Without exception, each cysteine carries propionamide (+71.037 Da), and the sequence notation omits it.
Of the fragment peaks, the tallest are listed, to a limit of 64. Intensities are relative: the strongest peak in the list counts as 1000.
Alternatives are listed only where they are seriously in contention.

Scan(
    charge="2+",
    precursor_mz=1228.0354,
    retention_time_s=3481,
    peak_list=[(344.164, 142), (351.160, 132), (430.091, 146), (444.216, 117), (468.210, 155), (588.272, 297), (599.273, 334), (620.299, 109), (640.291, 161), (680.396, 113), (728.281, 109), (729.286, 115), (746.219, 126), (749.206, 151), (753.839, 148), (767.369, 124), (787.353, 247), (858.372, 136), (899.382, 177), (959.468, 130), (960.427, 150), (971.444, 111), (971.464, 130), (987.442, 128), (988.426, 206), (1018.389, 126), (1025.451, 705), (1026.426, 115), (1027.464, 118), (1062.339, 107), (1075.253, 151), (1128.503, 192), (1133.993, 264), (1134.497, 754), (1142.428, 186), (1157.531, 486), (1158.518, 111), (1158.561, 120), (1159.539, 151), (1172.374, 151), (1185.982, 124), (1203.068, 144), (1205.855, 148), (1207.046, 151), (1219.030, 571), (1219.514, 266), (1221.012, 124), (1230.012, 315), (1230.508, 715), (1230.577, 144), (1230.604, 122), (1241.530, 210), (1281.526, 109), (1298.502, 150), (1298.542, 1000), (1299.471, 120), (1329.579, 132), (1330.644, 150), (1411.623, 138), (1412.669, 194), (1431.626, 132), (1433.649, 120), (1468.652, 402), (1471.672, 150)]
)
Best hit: STPTAEAEEAGIGDTPSLEDEAAGH (prob. 90%)
Mods: none | Molecular formula: C100H155N27O45 | Mass error: -4.4 ppm | Intensity explained: 38% | Bond coverage: 10 of 24 | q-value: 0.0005 | Protein match: Isoform Tau-B of Microtubule-associated protein tau (MAPT, P10636-4) | Peptide ends: one end was not made by the enzyme | Residues whose order the peaks leave open: S1-T2, P3-A7, E9-A10, P16-L18, E19-H25
Annotation:
m/z 1298.542: y13
m/z 1025.451: y10
m/z 1219.030: precursor-H2O²⁺
m/z 1157.531: b12
m/z 1468.652: y15
m/z 1219.514: precursor-NH3²⁺
m/z 1133.993: y23²⁺
m/z 787.353: b8
m/z 1241.530: y12
m/z 899.382: y18²⁺
m/z 640.291: b7-H2O
m/z 1411.623: y14
m/z 1329.579: b14
m/z 987.442: b10
m/z 1026.426: b11-H2O
m/z 728.281: y7

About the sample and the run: Source organism: Homo sapiens. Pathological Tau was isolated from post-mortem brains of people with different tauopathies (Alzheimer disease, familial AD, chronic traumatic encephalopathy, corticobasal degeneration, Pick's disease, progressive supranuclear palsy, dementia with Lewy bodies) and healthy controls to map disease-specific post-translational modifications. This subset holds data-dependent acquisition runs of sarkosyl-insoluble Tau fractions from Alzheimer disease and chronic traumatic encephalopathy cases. The sample: material: cerebral cortex; clinical group: chronic traumatic encephalopathy; extract: sarkosyl-insoluble fraction. The digestion used trypsin. Note that the instrument was timsTOF Pro.